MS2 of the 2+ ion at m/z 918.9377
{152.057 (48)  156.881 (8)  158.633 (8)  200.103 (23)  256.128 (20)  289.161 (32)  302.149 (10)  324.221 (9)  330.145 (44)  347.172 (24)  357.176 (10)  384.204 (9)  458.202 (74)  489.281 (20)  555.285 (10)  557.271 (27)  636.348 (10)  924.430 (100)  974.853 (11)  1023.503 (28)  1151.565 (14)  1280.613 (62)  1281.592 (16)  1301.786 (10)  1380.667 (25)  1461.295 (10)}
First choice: (-17.03)-QFAQVEQVC(+57.02)QFTVNR
Match confidence: firm
Modified residues: cyclisation to pyroglutamate on the N-terminus and carbamidomethylation on C9
Calculated monoisotopic mass: 1835.8625 Da
Cleavages seen: 9 of 14
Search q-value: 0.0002
Taxon: Caenorhabditis elegans
Stretches of unproven order: Q1-A3, C9-Q10, T12-V13, N14-R15
Explained peaks:
200.10,internal AQ
289.16,y2
302.15,a3
330.15,b3
347.17,internal FAQ
357.18,internal QVE
458.20,b4
489.28,y4
557.27,b5
636.35,y5
924.43,y7
1023.50,y8
1151.57,y9
1280.61,y10

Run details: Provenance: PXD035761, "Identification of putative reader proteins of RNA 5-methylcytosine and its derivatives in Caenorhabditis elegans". Sample organism: Caenorhabditis elegans. Sample conditions: material: whole worm lysate, RNA bait pulldown; time: gravid adult; medium: NGM plates with E. coli HB101. Digestion: trypsin. Instrument | Q Exactive. Peaks come from MaxQuant's processed lists, in which most multiply charged fragments are given as 1+.